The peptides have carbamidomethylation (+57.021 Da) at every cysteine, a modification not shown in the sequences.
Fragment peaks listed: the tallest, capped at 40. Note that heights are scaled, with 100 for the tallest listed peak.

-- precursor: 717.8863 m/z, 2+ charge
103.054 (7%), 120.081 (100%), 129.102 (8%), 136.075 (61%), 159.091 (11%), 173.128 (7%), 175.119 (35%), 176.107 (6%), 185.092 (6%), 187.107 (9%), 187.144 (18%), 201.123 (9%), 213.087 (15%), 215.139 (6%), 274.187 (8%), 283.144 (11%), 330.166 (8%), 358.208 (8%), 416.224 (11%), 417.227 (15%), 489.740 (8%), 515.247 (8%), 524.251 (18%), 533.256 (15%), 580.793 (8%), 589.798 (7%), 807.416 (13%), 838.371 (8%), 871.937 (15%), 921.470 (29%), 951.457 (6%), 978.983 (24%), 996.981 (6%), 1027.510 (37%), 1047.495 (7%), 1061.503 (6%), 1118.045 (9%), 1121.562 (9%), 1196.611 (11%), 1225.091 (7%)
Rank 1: VTIGLLFW(diox)DGPGK - 40%; or another sequence or form - 60%
Neutral mass: 1433.758 Da
Ion assignments:
120.081 imm. F
129.102 y1-H2O
159.091 imm. W
173.128 a2
187.107 y2-NH3
201.123 b2
358.208 y4
838.371 y7
951.457 y8
1121.562 y10

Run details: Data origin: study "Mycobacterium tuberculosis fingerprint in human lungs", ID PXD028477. Species in the dataset: Homo sapiens and Mycobacterium tuberculosis H37Rv. Sample conditions: material: exhaled breath condensate; extract: total protein, trypsin digest. Cleaved with trypsin. Instrument used: Q Exactive HF-X.